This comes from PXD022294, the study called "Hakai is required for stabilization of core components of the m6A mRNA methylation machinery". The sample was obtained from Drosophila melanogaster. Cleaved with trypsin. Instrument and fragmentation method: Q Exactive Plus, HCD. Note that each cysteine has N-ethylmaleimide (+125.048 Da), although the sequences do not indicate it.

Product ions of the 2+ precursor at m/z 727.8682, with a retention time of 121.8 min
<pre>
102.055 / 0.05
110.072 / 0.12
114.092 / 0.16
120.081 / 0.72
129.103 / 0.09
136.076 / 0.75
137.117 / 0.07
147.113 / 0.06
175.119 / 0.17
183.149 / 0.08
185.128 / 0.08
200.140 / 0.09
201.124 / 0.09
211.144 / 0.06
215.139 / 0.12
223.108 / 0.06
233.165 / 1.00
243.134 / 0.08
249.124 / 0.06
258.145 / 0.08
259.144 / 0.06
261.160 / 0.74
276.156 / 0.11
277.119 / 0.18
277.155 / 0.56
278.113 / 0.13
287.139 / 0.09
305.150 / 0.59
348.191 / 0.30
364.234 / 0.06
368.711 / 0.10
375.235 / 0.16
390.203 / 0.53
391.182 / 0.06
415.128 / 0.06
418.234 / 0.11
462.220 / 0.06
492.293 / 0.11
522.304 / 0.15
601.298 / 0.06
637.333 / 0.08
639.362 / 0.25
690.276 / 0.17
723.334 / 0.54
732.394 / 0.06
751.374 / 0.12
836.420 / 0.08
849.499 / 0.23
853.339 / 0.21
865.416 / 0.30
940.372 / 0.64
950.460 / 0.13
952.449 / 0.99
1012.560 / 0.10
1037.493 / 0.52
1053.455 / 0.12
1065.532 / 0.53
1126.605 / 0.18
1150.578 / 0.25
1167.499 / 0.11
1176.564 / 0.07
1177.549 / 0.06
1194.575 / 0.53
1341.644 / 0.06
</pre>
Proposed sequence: LFELSNNDFSLR
P(correct): 99%
Chemical formula: C65H99N17O21
Calculated mass: 1453.7201 Da
Mass error: +1.2 ppm
Share of listed intensity explained: 49%
Cleavages seen: 10 of 11
From protein: Phosphatidylinositol glycan anchor biosynthesis class T (PIG-T, Q9W3G0)
Residues: 248-259
Species: Drosophila melanogaster
Peaks accounted for:
- imm E, 102.06
- imm F, 120.08
- y1, 175.12
- internal-LS, 201.12
- internal-EL-CO, 215.14
- a2, 233.17
- internal-EL, 243.13
- internal-FE-CO, 249.12
- b2, 261.16
- internal-FE, 277.12
- internal-FSL, 348.19
- y3, 375.24
- b3, 390.20
- y4, 522.30
- y5, 637.33
- y6, 751.37
- y7, 865.42
- y8, 952.45
- y9, 1065.53
- y10-H2O, 1176.56
- y10-NH3, 1177.55
- y10, 1194.58
- y11, 1341.64
Probably co-isolated: ILHQFPLYNISYCADEK (3+), giving y1 147.11, y2 276.16, b3 364.23, y3 391.18, y4 462.22, b4 492.29, b5 639.36, y5 690.28, b7 849.50, y6 853.34, y7 940.37, b8 1012.56, y8 1053.46, b9 1126.61, y9 1167.50